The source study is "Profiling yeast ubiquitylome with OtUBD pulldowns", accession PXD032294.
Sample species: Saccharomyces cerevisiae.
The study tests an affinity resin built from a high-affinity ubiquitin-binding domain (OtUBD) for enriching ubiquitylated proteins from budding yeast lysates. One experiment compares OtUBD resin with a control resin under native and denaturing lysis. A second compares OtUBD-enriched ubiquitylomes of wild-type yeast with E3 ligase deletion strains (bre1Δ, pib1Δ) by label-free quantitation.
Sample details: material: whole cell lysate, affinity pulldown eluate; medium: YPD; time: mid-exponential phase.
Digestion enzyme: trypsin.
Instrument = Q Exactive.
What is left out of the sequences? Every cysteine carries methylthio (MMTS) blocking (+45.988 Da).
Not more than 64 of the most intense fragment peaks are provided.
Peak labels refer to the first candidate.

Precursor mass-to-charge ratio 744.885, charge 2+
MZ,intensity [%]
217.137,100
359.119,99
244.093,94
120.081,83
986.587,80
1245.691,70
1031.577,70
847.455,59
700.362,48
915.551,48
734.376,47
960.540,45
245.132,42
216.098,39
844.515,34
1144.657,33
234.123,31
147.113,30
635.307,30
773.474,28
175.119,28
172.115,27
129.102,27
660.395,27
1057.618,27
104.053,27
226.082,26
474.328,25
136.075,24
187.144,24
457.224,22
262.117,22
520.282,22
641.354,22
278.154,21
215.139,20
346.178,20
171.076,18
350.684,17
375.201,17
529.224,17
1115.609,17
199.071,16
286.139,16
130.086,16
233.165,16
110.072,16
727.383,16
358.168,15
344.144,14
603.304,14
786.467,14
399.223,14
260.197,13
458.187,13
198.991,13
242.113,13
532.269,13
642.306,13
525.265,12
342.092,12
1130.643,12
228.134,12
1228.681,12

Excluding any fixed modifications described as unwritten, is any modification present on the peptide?
No, there is none to report.

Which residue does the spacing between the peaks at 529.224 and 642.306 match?
The peaks are 113.082 apart, matching leucine or isoleucine (L/I) with residue mass 113.084.

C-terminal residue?
Lysine, K.

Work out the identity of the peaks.
y1 +K = 147.113, y2 +M = 278.154, y4 +EI = 520.282, y5 +D = 635.307, y6 +V = 734.376, y7 +I = 847.455, y8 +L = 960.540, y9 +A = 1031.577, y10 +V = 1130.643, b2 +NE = 244.093, b3 +D = 359.119, b4 +V = 458.187, b5 +A = 529.224, b6 +L = 642.306, y1-H2O = 129.102, y1-NH3 = 130.086, b2-H2O = 226.082, b3-NH3 = 342.092, a2 = 216.098, internal DVA = 286.139, internal EDV = 344.144, internal DVAL = 399.223, immonium M = 104.053

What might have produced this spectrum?
NEDVALIVDEIMK - secure, 99%

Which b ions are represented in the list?
b2, b3, b4, b5 and b6.

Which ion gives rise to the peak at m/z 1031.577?
That's y9 at m/z 1031.577, in other words the last 9 residues (ALIVDEIMK), charge 1+.

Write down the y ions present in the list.
y1, y2, y4, y5, y6, y7, y8, y9 and y10.

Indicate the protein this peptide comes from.
Bud site selection protein RAX1 (RAX1, Q08760), residues 152 to 164.